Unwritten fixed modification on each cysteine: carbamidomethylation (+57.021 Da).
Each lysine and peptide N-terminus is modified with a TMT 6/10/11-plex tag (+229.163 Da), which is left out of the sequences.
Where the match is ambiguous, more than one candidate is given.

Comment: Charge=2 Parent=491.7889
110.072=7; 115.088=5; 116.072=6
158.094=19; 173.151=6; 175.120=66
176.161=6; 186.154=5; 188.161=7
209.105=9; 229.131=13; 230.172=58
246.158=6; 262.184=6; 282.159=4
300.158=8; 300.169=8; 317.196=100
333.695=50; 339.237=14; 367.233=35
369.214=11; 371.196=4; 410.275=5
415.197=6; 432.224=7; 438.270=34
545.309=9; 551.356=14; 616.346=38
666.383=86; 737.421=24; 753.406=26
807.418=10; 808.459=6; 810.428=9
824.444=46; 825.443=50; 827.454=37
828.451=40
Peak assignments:
imm. H	110.07
y1-NH3	158.09
y1	175.12
y2-NH3	229.13
whole tag	230.17
y2	246.16
internal ALD	300.16
y3-NH3	300.17
y3	317.20
b4^2	333.70
a1	339.24
b1	367.23
b5^2	369.21
internal ALDA	371.20
a2	410.28
y4-NH3	415.20
y4	432.22
b2	438.27
y5	545.31
b3	551.36
y6	616.35
b4	666.38
b5	737.42
b6	808.46
Rank 1: HALDAAR (confidence 99%)
Elemental formula: C39[13C]4H72N13[15N]O12 | Monoisotopic mass: 981.5559 Da | Precursor error: +7.5 ppm | Bonds covered: 6 of 6 | Measured neutral mass: 981.563 Da | Termini: one end was not made by the enzyme

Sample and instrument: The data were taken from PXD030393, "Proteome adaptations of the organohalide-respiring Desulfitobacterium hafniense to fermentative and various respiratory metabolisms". Species: Desulfitobacterium hafniense DCB-2. Peptides were generated by digestion with trypsin. Note that the data were acquired on Orbitrap Fusion Lumos with HCD fragmentation.